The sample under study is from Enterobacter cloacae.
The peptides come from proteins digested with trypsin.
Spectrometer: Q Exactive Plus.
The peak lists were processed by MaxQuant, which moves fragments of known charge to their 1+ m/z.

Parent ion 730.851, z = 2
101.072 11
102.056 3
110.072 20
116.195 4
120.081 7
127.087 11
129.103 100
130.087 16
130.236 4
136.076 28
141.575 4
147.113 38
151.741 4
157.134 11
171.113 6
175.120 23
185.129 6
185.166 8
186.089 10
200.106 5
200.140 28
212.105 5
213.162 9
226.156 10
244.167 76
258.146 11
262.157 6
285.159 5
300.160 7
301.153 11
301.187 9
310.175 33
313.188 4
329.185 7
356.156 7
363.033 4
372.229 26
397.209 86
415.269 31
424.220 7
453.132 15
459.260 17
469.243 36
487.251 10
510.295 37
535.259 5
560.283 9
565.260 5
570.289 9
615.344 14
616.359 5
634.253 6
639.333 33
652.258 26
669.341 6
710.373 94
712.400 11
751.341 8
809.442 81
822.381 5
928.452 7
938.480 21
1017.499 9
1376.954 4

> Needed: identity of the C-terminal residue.
K, lysine.

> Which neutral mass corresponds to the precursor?
A neutral mass of 1459.687 Da follows from (m/z − 1.00728) × 2.

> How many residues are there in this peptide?
13 residues in total.

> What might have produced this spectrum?
AKTAC[Trioxidation]EVAEISYK
Reliability: 90%

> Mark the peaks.
imm(E) 102.056, y1-H2O 129.103, y1-NH3 130.087, imm(Y) 136.076, y1 147.113, internal VA 171.113, b2 200.140, b3 301.187, y2 310.175, b4 372.229, y3 397.209, internal TAC[Trioxidation]E 453.132, y4 510.295, b6-H2O 634.253, y5 639.333, b6 652.258, y6 710.373, b7 751.341, y7 809.442, b8 822.381, y8 938.480